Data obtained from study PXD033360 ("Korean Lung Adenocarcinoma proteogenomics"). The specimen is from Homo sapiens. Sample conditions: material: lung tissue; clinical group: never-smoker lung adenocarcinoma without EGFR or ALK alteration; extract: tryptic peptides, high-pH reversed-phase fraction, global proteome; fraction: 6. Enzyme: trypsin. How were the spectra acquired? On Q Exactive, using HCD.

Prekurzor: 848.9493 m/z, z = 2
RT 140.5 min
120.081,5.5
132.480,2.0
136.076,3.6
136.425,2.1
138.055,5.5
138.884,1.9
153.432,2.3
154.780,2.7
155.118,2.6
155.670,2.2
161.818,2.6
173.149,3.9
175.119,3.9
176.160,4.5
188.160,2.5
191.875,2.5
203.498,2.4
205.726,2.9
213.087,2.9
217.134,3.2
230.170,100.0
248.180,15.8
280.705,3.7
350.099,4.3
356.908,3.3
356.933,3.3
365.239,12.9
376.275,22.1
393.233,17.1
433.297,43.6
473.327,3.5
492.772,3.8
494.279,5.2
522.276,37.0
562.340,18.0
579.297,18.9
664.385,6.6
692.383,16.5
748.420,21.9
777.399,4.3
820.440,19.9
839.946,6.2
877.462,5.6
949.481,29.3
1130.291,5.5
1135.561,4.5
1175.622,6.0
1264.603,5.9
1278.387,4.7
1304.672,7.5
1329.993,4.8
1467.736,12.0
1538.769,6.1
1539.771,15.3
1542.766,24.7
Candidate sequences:
1. (+229.16)-YEGLQEWEGK(+229.16) - 99%
Formula: C72[13C]8H119N15[15N]2O23
Calculated mass: 1695.8874 Da
Precursor mass error: -2.0 ppm
Explained intensity: 70%
Cleavages seen: 9 of 9
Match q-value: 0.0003
From protein: Apolipoprotein B-100 (APOB, P04114)
Stretches of unproven order: none
Ion assignments: imm(Y) = 136.076; cleaved tag = 230.170; a1 = 365.239; y1 = 376.275; b1 = 393.233; y2 = 433.297; a2 = 494.279; b2 = 522.276; y3 = 562.340; b3 = 579.297; a4 = 664.385; b4 = 692.383; y4 = 748.420; b5 = 820.440; parent-H2O++ = 839.946; y5 = 877.462; b6 = 949.481; b7 = 1135.561; y8 = 1175.622; b8 = 1264.603; y9 = 1304.672